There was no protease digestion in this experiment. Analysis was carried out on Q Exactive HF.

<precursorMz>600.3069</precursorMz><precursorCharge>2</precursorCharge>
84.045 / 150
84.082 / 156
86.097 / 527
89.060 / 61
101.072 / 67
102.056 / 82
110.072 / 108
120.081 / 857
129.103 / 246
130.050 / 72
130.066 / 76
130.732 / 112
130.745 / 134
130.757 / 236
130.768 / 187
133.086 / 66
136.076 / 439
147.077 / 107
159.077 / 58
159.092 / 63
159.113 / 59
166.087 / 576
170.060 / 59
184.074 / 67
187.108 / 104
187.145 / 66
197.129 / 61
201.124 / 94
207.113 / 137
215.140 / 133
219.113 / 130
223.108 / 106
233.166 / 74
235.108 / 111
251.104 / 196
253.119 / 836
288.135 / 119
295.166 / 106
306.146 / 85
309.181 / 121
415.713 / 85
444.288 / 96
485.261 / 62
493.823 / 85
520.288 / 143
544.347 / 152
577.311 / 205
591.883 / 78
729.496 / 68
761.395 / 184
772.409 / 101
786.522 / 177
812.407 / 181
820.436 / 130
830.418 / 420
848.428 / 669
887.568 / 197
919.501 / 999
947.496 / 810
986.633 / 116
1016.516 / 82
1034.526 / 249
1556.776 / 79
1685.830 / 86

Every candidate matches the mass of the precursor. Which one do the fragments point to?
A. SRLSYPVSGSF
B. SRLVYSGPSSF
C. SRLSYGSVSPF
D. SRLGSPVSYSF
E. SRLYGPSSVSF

E. The matched b and y ions number 4 for A, 4 for B, 2 for C, 4 for D and 8 for E.

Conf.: very strong
Matched peaks:
Imm-L/I 86.097
Imm-F 120.081
Imm-Y 136.076
int SV-CO 159.113
y1 166.087
int SV 187.108
y2-H2O 235.108
y2 253.119
b8-H2O 2+ 415.713
b4 520.288
b5 577.311
b7 761.395
a8 820.436
b8-H2O 830.418
b8 848.428
a9 919.501
b9 947.496
b10-H2O 1016.516
b10 1034.526